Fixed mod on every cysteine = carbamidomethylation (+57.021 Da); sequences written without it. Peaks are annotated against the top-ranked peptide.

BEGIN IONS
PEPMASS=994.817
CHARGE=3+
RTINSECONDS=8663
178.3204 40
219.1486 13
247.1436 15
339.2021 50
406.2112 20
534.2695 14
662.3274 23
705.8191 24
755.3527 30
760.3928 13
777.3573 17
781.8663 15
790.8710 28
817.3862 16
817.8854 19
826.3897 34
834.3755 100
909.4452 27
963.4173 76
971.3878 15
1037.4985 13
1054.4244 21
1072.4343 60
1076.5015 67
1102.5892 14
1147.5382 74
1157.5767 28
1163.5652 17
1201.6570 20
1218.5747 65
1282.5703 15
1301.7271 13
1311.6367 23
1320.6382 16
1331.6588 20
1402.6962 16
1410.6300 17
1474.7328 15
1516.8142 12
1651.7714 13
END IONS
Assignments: y3 +CVK at 406.21 | y4 +Q at 534.27 | y5 +Q at 662.33 | y6 +D at 777.36 | y7 +G at 834.38 | y8 +E at 963.42 | y9 +L at 1076.50 | y10 +A at 1147.54 | y11 +A at 1218.57 | y12 +I at 1331.66 | y13 +A at 1402.70 | b8 at 971.39 | b9 +T at 1072.43 | b11 +PL at 1282.57 | b12 +Q at 1410.63 | b12^2 at 705.82 | b13^2 +V at 755.35 | b14^2 +A at 790.87 | b15 +A at 1651.77 | b15^2 at 826.39 | b9-18 at 1054.42 | b14-18^2 at 781.87 | b15-18^2 at 817.39 | b17-18^2 at 909.45 | internal-PLQ at 339.20 | b15-18^2 13C at 817.89
Call: SYHDYGTFTPLQVAAIAALEGDQQCVK
Probability correct: 0.99
Modifications: only the fixed ones
Elemental formula: C132H200N34O43S
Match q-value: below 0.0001
Precursor neutral mass: 2981.429 Da
Residues whose order the peaks leave open: S1-F8, P10-L11, C25-K27

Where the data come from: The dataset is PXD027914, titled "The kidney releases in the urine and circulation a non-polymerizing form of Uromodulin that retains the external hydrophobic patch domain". Recorded for this sample: organism: Homo sapiens; method: Orbitrap Fusion Lumos, trypsin digest, EThcD. Peptides were generated by digestion with trypsin. Fragmented by HCD.